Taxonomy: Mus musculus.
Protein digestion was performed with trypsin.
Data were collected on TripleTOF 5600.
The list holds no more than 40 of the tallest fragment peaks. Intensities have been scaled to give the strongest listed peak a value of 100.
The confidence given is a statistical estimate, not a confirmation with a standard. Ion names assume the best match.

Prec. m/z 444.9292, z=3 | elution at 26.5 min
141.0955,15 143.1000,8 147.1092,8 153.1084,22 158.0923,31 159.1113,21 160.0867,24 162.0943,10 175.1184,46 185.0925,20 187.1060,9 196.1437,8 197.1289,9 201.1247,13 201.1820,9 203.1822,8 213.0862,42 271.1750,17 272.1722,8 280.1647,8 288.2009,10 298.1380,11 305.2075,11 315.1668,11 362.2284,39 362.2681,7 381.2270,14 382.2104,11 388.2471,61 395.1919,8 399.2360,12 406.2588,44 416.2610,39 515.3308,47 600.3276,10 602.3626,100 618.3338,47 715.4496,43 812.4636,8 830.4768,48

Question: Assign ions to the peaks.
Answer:
158.09 y1-NH3
159.11 internal-SV-CO
175.12 y1
185.09 internal-PD-CO
187.11 internal-SV
201.12 internal-LS
213.09 internal-PD
271.18 y2-NH3
288.20 y2
315.17 internal-SVQ
399.24 y3-NH3
406.26 b1
416.26 y3
515.33 y4
600.33 b3-H2O
602.36 y5
618.33 b3
715.45 y6
812.46 y7-H2O
830.48 y7

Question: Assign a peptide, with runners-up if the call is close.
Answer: (itraq8)-TPDLSVQLR
Confidence: 99%
Other candidates: none found

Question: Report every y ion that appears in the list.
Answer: y1, y2, y3, y4, y5, y6 and y7.

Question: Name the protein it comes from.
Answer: AHNAK nucleoprotein 2 (Ahnak2, A0A7N9VR94), residues 1750 to 1758.

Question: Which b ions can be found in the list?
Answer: b1 and b3.

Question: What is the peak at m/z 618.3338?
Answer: m/z 618.3338 is identified as b3, representing the first 3 residues (TPD), charge 1+.